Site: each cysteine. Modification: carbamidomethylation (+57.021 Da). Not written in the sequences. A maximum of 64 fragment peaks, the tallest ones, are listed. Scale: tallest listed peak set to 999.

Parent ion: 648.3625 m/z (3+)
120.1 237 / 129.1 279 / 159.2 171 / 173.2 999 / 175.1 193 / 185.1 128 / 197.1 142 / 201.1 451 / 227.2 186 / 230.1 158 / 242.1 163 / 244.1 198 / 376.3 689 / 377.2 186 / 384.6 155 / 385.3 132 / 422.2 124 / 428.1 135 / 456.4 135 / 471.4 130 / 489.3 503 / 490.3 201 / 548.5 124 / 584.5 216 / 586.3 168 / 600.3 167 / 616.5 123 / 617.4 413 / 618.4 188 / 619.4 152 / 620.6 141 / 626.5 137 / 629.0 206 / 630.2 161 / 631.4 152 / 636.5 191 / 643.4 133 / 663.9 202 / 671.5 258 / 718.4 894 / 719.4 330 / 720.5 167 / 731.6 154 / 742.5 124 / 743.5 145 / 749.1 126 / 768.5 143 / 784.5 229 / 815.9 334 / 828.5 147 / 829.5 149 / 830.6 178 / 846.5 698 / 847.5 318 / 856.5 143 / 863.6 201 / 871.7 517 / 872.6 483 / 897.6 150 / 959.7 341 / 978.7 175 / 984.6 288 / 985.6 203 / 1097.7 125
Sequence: SLIDKWQLLQTQIGGSR 99%
Mods: none
Intensity explained: 58%
From protein: Uncharacterized protein (TGME49_273050, S8GA19)
Protein's organism: Toxoplasma gondii
Measured neutral mass: 1942.066 Da
Residues whose order the peaks leave open: S1-L2, D4-W6, G14-S16
Fragment ions: a(2)+ (173.2); y(7)+ (718.4); y(8)+ (846.5); y(4)+ (376.3); b(7)+ (871.7); y(5)+ (489.3); b(2)+ (201.1); y(6)+ (617.4); y(9)+ (959.7); y(14)++ (815.9); y(7)+ isotope (719.4); y(8)+ isotope (847.5); b(8)+ (984.6); b(13)++ (784.5); b(8)+ isotope (985.6); b(11)++ (663.9); y(5)+ isotope (490.3); y(1)+ (175.1); y(6)+ isotope (618.4); y(4)+ isotope (377.2); immonium W (159.2); y(8)-NH3+ (829.5); y(8)-H2O+ (828.5); b(6)+ (743.5); y(9)-H2O++ or y(5)-H2O+ (471.4); b(9)+ (1097.7)

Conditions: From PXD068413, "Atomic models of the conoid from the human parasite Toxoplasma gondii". Derived from Toxoplasma gondii. Enzyme used for proteolysis: trypsin. Acquired on Orbitrap Eclipse. Fragment m/z values are accurate only to about 0.5.